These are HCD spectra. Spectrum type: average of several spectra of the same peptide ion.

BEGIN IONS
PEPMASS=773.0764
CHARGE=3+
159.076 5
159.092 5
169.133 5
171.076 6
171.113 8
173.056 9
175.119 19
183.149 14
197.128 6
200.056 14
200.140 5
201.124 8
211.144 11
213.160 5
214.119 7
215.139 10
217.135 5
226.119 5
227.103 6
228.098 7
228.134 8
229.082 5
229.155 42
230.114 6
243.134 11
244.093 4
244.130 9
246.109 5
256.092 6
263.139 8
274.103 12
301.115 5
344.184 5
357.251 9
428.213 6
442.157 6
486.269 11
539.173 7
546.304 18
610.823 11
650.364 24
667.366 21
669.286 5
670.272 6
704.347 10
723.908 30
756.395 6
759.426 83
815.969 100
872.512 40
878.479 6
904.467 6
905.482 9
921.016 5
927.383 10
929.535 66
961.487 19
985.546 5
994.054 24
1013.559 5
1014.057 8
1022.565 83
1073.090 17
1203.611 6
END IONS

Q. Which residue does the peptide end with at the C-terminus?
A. Arginine, symbol R.

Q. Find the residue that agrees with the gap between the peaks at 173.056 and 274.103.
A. The gap is 101.047, which matches threonine (T), residue mass 101.048.

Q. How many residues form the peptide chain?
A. Residue count: 21.

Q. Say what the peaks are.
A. {"y1": 175.119, "y5": 650.364, "y7": 878.479, "y9^2+": 546.304, "y10^2+": 610.823, "y11^2+": 667.366, "y12^2+": 723.908, "y13^2+": 759.426, "y14^2+": 815.969, "y15^2+": 872.512, "y16^2+": 929.535, "y17^2+": 994.054, "y18^2+": 1022.565, "y19^2+": 1073.090, "b2": 173.056, "b3": 274.103, "y10-NH3": 1203.611, "y16-NH3^2+": 921.016, "y17-NH3^2+": 985.546, "y18-H2O^2+": 1013.559, "y18-NH3^2+": 1014.057, "b3-H2O": 256.092, "b5-H2O": 442.157, "b7-H2O": 669.286, "b7-NH3": 670.272, "a3": 246.109, "TG internal": 159.076, "NL-CO internal": 200.140, "NV internal": 214.119, "LE-CO internal": 215.139, "NL internal": 228.134, "LE internal": 243.134, "EN internal": 244.093, "VY internal": 263.139, "GEN internal": 301.115, "DNVV internal": 428.213}

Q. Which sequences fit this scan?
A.
1) GN(deam)TGENLLALLEGRLDNVVYR, probability 99%